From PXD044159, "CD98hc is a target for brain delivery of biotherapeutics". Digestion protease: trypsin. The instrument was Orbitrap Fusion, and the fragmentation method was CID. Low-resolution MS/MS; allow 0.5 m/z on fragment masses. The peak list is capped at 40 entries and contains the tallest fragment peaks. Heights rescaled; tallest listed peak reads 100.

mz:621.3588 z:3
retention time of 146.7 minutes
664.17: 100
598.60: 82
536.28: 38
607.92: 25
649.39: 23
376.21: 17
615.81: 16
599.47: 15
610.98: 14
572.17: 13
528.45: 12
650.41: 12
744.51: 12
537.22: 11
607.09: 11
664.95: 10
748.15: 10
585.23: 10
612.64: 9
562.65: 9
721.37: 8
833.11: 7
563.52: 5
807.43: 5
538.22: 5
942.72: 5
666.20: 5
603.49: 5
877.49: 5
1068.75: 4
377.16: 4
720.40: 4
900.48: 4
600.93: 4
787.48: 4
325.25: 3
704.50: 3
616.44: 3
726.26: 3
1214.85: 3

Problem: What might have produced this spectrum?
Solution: [+229.1629]-WLSPTQLSALC[+57.0215]K[+229.1629] - very strong, 99%

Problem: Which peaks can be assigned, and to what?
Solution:
ion	m/z
y(1)	376.21
y(2)	536.28
y(3)	649.39
y(3)++	325.25
y(4)	720.40
y(5)	807.43
b(3)	616.44
b(7)++	528.45
b(8)++	572.17
b(9)++	607.09
b(10)++	664.17
b(9)-H2O++	598.60
y(1) isotope	377.16
y(2) isotope	537.22
y(3) isotope	650.41

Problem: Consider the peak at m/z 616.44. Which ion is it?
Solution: The peak at m/z 616.44 is the ion b(3), which here means the first 3 residues (WLS), charge 1+.